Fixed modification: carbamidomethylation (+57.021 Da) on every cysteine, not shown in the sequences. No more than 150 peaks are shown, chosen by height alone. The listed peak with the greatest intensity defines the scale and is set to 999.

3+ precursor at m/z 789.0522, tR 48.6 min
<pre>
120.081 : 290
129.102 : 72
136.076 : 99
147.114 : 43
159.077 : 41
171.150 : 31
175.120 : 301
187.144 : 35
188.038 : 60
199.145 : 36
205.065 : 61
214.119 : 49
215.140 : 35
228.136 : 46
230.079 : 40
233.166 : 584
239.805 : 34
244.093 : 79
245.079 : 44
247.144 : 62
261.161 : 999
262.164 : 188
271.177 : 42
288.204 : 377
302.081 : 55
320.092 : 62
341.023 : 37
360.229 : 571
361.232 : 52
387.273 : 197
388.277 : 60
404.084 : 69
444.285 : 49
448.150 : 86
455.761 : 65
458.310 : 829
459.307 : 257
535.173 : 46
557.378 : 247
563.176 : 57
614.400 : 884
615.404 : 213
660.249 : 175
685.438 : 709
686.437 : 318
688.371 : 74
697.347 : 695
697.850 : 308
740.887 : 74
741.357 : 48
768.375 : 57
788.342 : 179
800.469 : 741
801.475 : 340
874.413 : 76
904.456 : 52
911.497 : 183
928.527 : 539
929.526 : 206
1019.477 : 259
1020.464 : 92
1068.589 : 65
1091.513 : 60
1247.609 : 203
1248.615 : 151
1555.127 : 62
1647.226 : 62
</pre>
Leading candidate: IFVVNDSEDVDGM[Oxidation]QDAGVAVLR (very high)
Modified residues: oxidation on M13
Molecular formula: C100H161N27O37S
Bonds covered: 15 of 21
Measured neutral mass: 2364.135 Da
Stretches of unproven order: I1-F2, V4-D6, S7-E8, D11-M13
Peak assignments: 175.120: y1 | 288.204: y2 | 387.273: y3 | 458.310: y4 | 557.378: y5 | 614.400: y6 | 685.438: y7 | 800.469: y8 | 928.527: y9 | 1247.609: y12 | 261.161: b2 | 360.229: b3 | 688.371: b6 | 904.456: b8 | 1019.477: b9 | 271.177: y2-NH3 | 911.497: y9-NH3 | 455.761: y9-H2O^2 | 1068.589: y11-CH4SO | 233.166: a2 | 171.150: internal VV-CO | 199.145: internal VV | 205.065: internal GM[Oxidation] | 214.119: internal VN | 228.136: internal AGV | 230.079: internal ND | 244.093: internal QD | 245.079: internal ED | 247.144: internal FV | 320.092: internal DGM[Oxidation] | 448.150: internal DGM[Oxidation]Q | 120.081: immonium F | 262.164: b2+i | 361.232: b3+i | 388.277: y3+i | 615.404: y6+i | 686.437: y7+i | 801.475: y8+i | 929.526: y9+i | 1248.615: y12+i

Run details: The specimen is from Homo sapiens. Precursors were fragmented using HCD.